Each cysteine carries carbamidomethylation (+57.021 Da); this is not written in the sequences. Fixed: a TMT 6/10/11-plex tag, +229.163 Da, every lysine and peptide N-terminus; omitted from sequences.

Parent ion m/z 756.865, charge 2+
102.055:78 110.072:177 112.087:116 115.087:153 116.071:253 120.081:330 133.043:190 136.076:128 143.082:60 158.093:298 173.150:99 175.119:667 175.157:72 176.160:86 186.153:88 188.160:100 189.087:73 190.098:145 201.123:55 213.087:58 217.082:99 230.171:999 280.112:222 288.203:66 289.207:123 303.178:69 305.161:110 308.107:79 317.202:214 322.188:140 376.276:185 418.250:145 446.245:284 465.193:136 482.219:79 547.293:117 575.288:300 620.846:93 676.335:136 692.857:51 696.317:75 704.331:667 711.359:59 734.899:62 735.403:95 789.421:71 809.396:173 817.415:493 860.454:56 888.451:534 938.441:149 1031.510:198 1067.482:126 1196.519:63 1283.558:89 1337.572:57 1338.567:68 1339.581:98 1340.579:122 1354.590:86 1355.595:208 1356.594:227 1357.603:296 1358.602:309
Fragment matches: {"175.12": "y1 +R", "322.19": "y2 +F", "482.22": "y3 +C", "696.32": "y5 +AE(+14.02)", "809.40": "y6 +L", "938.44": "y7 +E", "1067.48": "y8 +E", "1196.52": "y9 +E", "317.20": "b1 +S", "446.25": "b2 +E", "575.29": "b3 +E", "704.33": "b4 +E", "817.42": "b5 +L", "888.45": "b6 +A", "1031.51": "b7 +E(+14.02)", "158.09": "y1-NH3", "305.16": "y2-NH3", "465.19": "y3-NH3", "289.21": "a1", "418.25": "a2", "547.29": "a3", "676.34": "a4", "789.42": "a5", "860.45": "a6", "280.11": "int. CF-CO", "308.11": "int. CF", "102.06": "immonium E", "112.09": "immonium R-NH3", "120.08": "immonium F", "133.04": "immonium C(cam)", "230.17": "whole tag"}
Proposed peptide: SEEELAE(+14.02)CFR
Estimated probability: 0.90
Modified residues: methylation on E7
Calculated monoisotopic mass: 1511.7129 Da
Explained intensity: 65%
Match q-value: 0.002
Measured neutral mass: 1511.715 Da
Residues whose order the peaks leave open: none

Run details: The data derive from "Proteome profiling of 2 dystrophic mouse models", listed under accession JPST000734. The sample material stems from Mus musculus. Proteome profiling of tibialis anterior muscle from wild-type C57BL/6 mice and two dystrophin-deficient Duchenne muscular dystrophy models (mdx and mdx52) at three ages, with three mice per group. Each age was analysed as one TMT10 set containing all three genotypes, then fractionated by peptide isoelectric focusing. Sample conditions: strain: C57BL/6 background; material: tibialis anterior muscle; health: mixed: healthy and Duchenne muscular dystrophy models; multiplexed genotypes: wild type, mdx, mdx52 (3 mice each); fraction: IEF fraction 28. Proteins were digested with trypsin. The peptide ions were fragmented by HCD; the mass spectrometer was Q Exactive.